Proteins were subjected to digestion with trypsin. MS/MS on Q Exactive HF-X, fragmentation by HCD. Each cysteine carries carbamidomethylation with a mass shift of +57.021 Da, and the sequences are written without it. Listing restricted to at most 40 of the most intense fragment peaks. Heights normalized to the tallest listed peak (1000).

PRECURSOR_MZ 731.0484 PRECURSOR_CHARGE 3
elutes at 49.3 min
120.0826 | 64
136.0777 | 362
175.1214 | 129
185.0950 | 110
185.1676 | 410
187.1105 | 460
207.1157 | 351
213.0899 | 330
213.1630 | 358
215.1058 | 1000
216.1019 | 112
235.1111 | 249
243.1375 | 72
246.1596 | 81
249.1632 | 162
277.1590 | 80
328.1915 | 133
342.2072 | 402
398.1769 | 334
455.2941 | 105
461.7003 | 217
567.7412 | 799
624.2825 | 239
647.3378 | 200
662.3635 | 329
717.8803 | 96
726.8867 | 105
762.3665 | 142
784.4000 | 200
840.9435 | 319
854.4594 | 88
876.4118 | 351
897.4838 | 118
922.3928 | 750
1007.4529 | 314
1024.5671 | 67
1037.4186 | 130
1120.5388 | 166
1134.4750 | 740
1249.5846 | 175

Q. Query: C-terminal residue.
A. It is arginine (R).

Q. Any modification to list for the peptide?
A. Negative.

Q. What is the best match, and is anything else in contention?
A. SFYILDEPTTGLHADDIKR (prob. 99%)

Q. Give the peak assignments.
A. immonium F = 120.08; immonium Y = 136.08; y1 = 175.12; a2 = 207.12; b2 = 235.11; internal ILD = 342.21; b3 = 398.18; y12(2+) = 662.36; y13-H2O(2+) = 717.88; y13(2+) = 726.89; y14(2+) = 784.40; y15(2+) = 840.94; y7 = 854.46; y16(2+) = 897.48; y9 = 1024.57

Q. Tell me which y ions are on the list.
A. y1, y7, y9, y12, y13, y14, y15 and y16.